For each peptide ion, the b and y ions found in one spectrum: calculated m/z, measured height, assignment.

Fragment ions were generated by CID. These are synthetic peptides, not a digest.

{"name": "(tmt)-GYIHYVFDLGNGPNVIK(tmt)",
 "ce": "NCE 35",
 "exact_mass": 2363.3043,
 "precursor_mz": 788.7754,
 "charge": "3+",
 "productMz": [350.703, 351.739, 376.276, 400.266, 428.776, 432.234, 450.255, 481.768, 485.798, 489.360, 514.309, 555.303, 563.339, 570.851, 588.428, 612.816, 628.364, 669.358, 697.869, 700.398, 701.898, 702.471, 751.432, 754.890, 799.524, 831.927, 832.964, 856.545, 863.461, 888.949, 901.494, 938.483, 958.036, 962.530, 970.588, 995.025, 1027.610, 1109.598, 1140.694, 1224.625, 1255.721, 1337.709, 1394.731, 1402.789, 1508.774, 1565.795],
 "ab": [110, 20, 470, 120, 40, 220, 40, 270, 20, 669, 20, 120, 90, 60, 80, 999, 20, 450, 390, 290, 220, 100, 70, 500, 340, 130, 60, 280, 90, 180, 30, 509, 10, 140, 140, 170, 260, 70, 50, 70, 20, 40, 10, 30, 10, 10],
 "assignment": ["b4 2+", "y4 2+", "y1", "y5 2+", "y6 2+", "b5 2+", "b2", "b6 2+", "y7 2+", "y2", "y8 2+", "b7 2+", "b3", "y9 2+", "y3", "b8 2+", "y10 2+", "b9 2+", "b10 2+", "b4", "y11 2+", "y4", "y12 2+", "b11 2+", "y5", "b13 2+", "y13 2+", "y6", "b5", "b14 2+", "y14 2+", "b15 2+", "y15 2+", "b6", "y7", "b16 2+", "y8", "b7", "y9", "b8", "y10", "b9", "b10", "y11", "b11", "b12"]}